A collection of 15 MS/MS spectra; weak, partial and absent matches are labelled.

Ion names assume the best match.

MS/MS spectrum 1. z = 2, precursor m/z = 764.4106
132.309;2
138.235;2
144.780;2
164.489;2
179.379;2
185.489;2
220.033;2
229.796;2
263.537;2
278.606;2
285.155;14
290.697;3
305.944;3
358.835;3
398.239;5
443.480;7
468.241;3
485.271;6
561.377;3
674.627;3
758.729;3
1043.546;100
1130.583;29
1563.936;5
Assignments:
1043.55 y11
1130.58 y12
285.16 b3
398.24 b4
485.27 b5
468.24 b5-NH3
Best match: AVNLSPAASEVLGSGR - 0.60

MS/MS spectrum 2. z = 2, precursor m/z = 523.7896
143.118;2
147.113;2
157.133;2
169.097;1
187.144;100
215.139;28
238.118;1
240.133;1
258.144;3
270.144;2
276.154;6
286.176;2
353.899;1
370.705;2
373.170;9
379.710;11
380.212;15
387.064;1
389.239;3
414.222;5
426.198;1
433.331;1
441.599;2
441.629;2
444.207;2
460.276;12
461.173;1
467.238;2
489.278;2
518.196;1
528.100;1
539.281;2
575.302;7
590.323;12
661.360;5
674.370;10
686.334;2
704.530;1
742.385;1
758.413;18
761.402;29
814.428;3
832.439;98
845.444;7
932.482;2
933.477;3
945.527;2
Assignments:
147.11 y1
276.15 y2
389.24 y3
460.28 y4
575.30 y5
674.37 y6
761.40 y7
832.44 y8
945.53 y9
215.14 b2
286.18 b3
258.14 y2-H2O
814.43 y8-H2O
187.14 a2
373.17 ASVD internal
Best match: TLASVDALEK - 0.99
Molecular formula: C45H79N11O17; Theoretical neutral mass: 1045.5655 Da; Bond coverage: 9 of 9

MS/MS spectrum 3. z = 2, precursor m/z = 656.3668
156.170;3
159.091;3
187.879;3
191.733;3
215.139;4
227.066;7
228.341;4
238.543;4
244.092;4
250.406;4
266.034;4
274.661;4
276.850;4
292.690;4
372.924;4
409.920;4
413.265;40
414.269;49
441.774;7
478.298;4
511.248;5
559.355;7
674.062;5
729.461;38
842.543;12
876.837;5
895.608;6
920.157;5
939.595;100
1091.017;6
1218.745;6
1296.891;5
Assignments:
559.36 y5
729.46 y7
842.54 y8
939.60 y9
413.27 y8-NH3^2+
227.07 b2-H2O
215.14 TL internal
244.09 DQ internal
Best match: EDQPLGIAVTLR - 0.90
Molecular formula: C57H98N16O19; Theoretical neutral mass: 1310.7194 Da; Bond coverage: 4 of 11; Protein: Large ribosomal subunit protein uL5c (RPL5, O04603)

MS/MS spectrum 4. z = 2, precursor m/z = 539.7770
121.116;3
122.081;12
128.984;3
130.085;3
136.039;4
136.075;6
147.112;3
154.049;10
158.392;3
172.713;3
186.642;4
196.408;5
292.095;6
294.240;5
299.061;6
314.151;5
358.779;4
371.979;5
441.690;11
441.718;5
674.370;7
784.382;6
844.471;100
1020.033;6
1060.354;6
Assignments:
147.11 y1
674.37 y6
844.47 y8
292.10 b3
130.09 y1-NH3
Best match: SM(+15.99)GLELDAVK - 0.90
Molecular formula: C45H79N11O17S; Theoretical neutral mass: 1077.5376 Da; Bond coverage: 4 of 9

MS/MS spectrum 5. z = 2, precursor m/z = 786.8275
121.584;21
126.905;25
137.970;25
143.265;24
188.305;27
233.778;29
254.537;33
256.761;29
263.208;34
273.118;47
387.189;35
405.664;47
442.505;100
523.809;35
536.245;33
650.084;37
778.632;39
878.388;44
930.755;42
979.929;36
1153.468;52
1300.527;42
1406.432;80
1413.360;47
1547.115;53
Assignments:
1153.47 y11
1300.53 y12
273.12 b3
387.19 y4-NH3
Best match: SGQFSEMEDASEGAK - 0.60

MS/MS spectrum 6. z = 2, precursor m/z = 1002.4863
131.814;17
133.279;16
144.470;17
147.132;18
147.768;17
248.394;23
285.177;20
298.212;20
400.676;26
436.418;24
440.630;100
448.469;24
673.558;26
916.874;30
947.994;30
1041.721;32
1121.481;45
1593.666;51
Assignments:
1121.48 y10
1593.67 y15
298.21 b3
Best match: LALLSDNGVSSSDLNNNDR - 0.60

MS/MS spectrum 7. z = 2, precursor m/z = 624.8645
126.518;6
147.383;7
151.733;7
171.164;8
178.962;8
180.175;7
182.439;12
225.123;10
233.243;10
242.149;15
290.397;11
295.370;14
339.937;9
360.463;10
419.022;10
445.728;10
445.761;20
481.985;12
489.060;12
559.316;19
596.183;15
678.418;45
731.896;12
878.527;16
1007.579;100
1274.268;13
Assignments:
678.42 y6
878.53 y8
1007.58 y9
242.15 b2
559.32 y10-H2O^2+
225.12 b2-NH3
Best match: LQESLTAFVLK - 0.90
Molecular formula: C58H97N13O17; Theoretical neutral mass: 1247.7125 Da; Bond coverage: 3 of 10

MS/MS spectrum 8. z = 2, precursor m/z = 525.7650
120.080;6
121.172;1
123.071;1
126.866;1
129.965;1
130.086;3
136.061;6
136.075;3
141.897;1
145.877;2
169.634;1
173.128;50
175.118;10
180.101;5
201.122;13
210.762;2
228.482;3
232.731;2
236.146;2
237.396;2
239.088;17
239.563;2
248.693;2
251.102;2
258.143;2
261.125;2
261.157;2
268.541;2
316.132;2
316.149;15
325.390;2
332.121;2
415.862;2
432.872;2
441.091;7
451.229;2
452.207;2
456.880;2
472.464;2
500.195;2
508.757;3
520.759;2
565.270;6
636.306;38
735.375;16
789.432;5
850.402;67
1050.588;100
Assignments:
175.12 y1
451.23 y3
565.27 y4
636.31 y5
735.38 y6
850.40 y7
201.12 b2
316.15 b3
173.13 a2
120.08 imm F
Best match: SLDVANFER - 0.99
Molecular formula: C45H71N13O16; Theoretical neutral mass: 1049.5142 Da; Bond coverage: 6 of 8

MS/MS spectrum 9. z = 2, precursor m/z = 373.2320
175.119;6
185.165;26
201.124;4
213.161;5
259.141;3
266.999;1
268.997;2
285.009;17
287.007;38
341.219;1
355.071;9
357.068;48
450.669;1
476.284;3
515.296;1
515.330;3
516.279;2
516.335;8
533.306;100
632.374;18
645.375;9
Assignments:
175.12 y1
476.28 y4
533.31 y5
632.37 y6
213.16 b2
259.14 y2-NH3
515.30 y5-H2O
516.28 y5-NH3
185.17 a2
201.12 SL internal
Best match: LVGSLTR - 0.95
Molecular formula: C32H60N10O10; Theoretical neutral mass: 744.4494 Da; Bond coverage: 4 of 6; Protein: Coatomer subunit gamma (At4g34450, Q0WW26)

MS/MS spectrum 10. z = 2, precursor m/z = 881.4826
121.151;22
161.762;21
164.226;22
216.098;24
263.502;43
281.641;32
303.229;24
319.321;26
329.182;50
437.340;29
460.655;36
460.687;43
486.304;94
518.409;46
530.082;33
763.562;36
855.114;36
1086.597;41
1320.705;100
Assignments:
486.30 y4
1086.60 y9
1320.71 y11
216.10 b2
329.18 b3
Best match: SQLLSFMDQLIPTIR - 0.90
Molecular formula: C79H132N20O23S; Theoretical neutral mass: 1760.9495 Da; Bond coverage: 5 of 14

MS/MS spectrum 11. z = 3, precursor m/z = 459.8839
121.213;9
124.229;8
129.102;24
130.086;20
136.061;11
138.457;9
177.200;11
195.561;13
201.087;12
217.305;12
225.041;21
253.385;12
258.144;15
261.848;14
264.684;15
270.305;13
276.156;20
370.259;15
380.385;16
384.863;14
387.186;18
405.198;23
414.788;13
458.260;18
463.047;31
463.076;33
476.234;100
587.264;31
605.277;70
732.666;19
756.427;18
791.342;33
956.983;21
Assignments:
276.16 y2
405.20 y3
476.23 y4
605.28 y5
791.34 y7
458.26 b4
387.19 b7^2+
129.10 y1-H2O
130.09 y1-NH3
258.14 y2-H2O
587.26 y5-H2O
201.09 EA internal
Best match: TKEVEGEEAEEK - 0.99
Molecular formula: C56H92N14O26; Theoretical neutral mass: 1376.6307 Da; Bond coverage: 6 of 11

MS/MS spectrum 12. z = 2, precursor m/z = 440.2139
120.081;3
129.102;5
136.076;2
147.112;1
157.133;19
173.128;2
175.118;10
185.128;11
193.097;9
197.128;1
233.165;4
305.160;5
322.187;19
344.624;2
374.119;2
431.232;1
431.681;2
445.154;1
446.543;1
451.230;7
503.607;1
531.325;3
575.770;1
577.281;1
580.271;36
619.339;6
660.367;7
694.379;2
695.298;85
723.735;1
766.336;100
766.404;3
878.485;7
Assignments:
175.12 y1
322.19 y2
451.23 y3
580.27 y4
695.30 y5
766.34 y6
185.13 b2
305.16 y2-NH3
157.13 a2
374.12 DEE internal
445.15 ADEE internal
120.08 imm F
Best match: IADEEFR - 0.99
Molecular formula: C38H58N10O14; Theoretical neutral mass: 878.4134 Da; Bond coverage: 6 of 6

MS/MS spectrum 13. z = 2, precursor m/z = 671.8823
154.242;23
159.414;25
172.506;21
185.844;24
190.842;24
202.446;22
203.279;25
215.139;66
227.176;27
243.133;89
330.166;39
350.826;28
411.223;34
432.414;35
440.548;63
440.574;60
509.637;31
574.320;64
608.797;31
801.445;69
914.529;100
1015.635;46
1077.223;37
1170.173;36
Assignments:
574.32 y6
801.45 y8
914.53 y9
243.13 b2
330.17 b3
411.22 b4-H2O
215.14 a2
Best match: LESVLNLPSTAAK - 0.90
Molecular formula: C59H103N15O20; Theoretical neutral mass: 1341.7504 Da; Bond coverage: 5 of 12

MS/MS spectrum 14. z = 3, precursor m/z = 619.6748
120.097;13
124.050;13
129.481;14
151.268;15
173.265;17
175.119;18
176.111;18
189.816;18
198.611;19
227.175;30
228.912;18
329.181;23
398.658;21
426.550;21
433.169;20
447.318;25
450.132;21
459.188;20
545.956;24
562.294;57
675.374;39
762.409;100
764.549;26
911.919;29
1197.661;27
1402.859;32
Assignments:
175.12 y1
562.29 y5
675.37 y6
762.41 y7
227.18 b2
329.18 LTN internal
Best match: ILTNLLDPNTSITQASR - 0.90
Molecular formula: C79H137N23O28; Theoretical neutral mass: 1856.0003 Da; Bond coverage: 5 of 16

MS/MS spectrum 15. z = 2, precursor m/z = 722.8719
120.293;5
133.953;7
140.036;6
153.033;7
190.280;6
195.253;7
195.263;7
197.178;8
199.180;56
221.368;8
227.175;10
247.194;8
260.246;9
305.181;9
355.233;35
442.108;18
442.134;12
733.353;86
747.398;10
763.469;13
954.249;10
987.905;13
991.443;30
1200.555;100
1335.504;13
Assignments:
305.18 y3
733.35 y7
991.44 y9
227.18 b2
355.23 b3
1200.56 y11-H2O
199.18 a2
Best match: LIQVEEPMAEASK - 0.90
Molecular formula: C62H105N15O22S; Theoretical neutral mass: 1443.7279 Da; Bond coverage: 5 of 12

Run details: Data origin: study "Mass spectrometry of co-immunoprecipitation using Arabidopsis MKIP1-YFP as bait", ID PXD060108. Source organism: Arabidopsis thaliana. The digest was prepared with trypsin. What were the spectra measured on? Q Exactive. Note that fragments of known charge are reported as if singly charged.